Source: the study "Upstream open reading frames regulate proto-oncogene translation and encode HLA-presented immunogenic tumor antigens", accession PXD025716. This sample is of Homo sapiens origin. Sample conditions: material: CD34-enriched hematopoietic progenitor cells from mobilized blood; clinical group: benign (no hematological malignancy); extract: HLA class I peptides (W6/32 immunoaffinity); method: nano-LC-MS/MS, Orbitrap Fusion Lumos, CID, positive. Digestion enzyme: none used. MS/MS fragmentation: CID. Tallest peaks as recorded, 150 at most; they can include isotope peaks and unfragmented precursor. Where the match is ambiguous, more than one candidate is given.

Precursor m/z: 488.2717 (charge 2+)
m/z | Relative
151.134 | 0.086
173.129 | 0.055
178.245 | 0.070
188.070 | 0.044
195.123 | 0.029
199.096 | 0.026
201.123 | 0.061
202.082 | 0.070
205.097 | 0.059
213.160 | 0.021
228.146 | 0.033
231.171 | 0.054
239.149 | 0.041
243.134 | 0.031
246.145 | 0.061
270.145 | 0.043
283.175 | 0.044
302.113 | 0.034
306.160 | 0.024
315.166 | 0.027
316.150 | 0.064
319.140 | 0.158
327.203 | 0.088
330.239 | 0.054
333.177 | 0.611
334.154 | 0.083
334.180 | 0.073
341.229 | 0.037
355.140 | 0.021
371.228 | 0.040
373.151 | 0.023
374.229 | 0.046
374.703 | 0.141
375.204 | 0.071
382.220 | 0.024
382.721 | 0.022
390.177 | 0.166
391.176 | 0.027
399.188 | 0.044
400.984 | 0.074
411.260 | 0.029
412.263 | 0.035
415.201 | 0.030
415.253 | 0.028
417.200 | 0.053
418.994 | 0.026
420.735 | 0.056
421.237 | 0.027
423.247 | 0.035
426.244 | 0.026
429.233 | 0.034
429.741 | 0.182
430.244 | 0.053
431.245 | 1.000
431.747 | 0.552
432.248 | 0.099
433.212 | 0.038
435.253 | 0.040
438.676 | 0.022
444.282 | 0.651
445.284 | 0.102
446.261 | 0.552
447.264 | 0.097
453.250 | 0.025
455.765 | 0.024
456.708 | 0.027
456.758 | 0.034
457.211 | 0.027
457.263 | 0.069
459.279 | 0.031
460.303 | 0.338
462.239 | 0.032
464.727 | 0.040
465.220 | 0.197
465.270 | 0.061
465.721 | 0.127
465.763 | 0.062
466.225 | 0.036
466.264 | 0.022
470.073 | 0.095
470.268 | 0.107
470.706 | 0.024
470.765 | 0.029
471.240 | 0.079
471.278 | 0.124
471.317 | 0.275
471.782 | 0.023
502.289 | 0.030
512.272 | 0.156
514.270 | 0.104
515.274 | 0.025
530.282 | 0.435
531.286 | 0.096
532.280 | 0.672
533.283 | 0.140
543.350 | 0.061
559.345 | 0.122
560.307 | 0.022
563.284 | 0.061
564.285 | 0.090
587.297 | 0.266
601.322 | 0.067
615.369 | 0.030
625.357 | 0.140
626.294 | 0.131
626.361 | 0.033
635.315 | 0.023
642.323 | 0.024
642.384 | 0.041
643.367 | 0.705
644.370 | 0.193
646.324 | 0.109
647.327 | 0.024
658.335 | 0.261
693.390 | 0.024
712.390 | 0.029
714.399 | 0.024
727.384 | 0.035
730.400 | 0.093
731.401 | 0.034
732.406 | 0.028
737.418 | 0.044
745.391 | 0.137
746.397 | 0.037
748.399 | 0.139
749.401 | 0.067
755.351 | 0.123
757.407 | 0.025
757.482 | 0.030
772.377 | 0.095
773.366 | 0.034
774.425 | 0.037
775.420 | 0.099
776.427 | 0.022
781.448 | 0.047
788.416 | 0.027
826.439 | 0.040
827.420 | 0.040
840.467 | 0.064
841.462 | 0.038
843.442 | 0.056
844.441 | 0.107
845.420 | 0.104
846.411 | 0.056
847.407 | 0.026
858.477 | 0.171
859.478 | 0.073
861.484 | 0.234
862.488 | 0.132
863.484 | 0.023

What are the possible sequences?
SLSEILSNI, probability 0.99

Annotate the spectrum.
173.129 (a2) | 201.123 (b2) | 246.145 (y2) | 270.145 (b3-H2O) | 315.166 (y3-H2O) | 316.150 (y3-NH3) | 333.177 (y3) | 334.180 (y3 M+1) | 399.188 (b4-H2O) | 417.200 (b4) | 429.233 (y4-NH3) | 446.261 (y4) | 447.264 (y4 M+1) | 502.289 (a5) | 512.272 (b5-H2O) | 530.282 (b5) | 531.286 (b5 M+1) | 559.345 (y5) | 615.369 (a6) | 625.357 (b6-H2O) | 626.361 (b6-H2O M+1) | 643.367 (b6) | 644.370 (b6 M+1) | 712.390 (b7-H2O) | 730.400 (b7) | 731.401 (b7 M+1) | 732.406 (b7 M+2) | 757.407 (y7-H2O) | 775.420 (y7) | 776.427 (y7 M+1) | 827.420 (b8-NH3) | 844.441 (b8)
Probably mixed in: SMTLVNVLV (2+), giving 231.171 (y2) | 330.239 (y3) | 433.212 (b4) | 444.282 (y4) | 532.280 (b5) | 543.350 (y5) | 646.324 (b6) | 745.391 (b7) | 757.482 (y7) | 858.477 (b8)